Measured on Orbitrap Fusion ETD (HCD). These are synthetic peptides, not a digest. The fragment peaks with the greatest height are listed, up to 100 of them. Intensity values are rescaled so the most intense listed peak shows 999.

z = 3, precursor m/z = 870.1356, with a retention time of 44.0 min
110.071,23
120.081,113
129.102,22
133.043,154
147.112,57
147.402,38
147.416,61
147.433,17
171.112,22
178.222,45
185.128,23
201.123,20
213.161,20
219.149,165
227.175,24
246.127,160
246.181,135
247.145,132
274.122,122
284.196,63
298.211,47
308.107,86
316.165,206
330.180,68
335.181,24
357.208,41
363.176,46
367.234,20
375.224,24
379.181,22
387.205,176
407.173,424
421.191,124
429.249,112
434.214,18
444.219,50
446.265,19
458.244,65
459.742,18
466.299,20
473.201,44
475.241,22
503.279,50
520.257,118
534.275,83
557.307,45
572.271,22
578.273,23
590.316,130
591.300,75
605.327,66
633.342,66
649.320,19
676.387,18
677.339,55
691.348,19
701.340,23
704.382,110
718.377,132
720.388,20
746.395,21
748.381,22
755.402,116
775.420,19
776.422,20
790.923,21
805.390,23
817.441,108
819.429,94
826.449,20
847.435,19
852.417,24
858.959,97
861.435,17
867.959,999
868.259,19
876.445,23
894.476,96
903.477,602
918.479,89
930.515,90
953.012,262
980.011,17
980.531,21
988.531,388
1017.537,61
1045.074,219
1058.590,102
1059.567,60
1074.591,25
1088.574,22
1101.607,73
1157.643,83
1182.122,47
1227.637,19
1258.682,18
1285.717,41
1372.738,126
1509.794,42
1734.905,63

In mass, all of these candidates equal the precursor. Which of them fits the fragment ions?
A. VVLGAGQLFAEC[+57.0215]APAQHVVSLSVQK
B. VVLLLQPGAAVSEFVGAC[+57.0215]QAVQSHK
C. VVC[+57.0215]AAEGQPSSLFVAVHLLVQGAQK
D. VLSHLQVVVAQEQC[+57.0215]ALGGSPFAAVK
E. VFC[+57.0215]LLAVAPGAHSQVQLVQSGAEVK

VFC[+57.0215]LLAVAPGAHSQVQLVQSGAEVK, labeled E. Match counts for b and y ions: 2 for A, 2 for B, 1 for C, 6 for D and 30 for E.

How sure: 0.99
Annotated peaks:
867.959: y17²⁺
903.477: y18²⁺
407.173: b3
988.531: y20²⁺
953.012: y19²⁺
1045.074: y21²⁺
387.205: internal C[+57.0215]LL
219.149: a2
246.127: internal C[+57.0215]L-CO
133.043: imm C(cam)
246.181: y2
718.377: y7
247.145: b2
590.316: y6
1372.738: y13
421.191: internal FC[+57.0215]L
274.122: internal C[+57.0215]L
520.257: b4
755.402: y14²⁺
120.081: imm F
704.382: b6
817.441: y8
1058.590: y10
858.959: y17-H2O²⁺
894.476: y18-H2O²⁺
819.429: y16²⁺
930.515: y9
308.107: internal FC[+57.0215]
534.275: internal FC[+57.0215]LL
1157.643: y11
1101.607: y22²⁺
633.342: b5
458.244: internal C[+57.0215]LLA
284.196: internal LAV
1734.905: y17
147.112: y1
503.279: y5
1182.122: b23²⁺
298.211: internal LLA
363.176: internal PGAH
1509.794: y14
1285.717: y12
357.208: y3-H2O
375.224: y3
227.175: internal LL
110.071: imm H
578.273: internal PGAHSQ
701.340: y7-NH3
185.128: internal LA
379.181: a3
171.112: internal AV
129.102: y1-H2O
746.395: y14-H2O²⁺
790.923: y15²⁺
213.161: internal LV
446.265: y4
676.387: a6
980.011: y20-NH3²⁺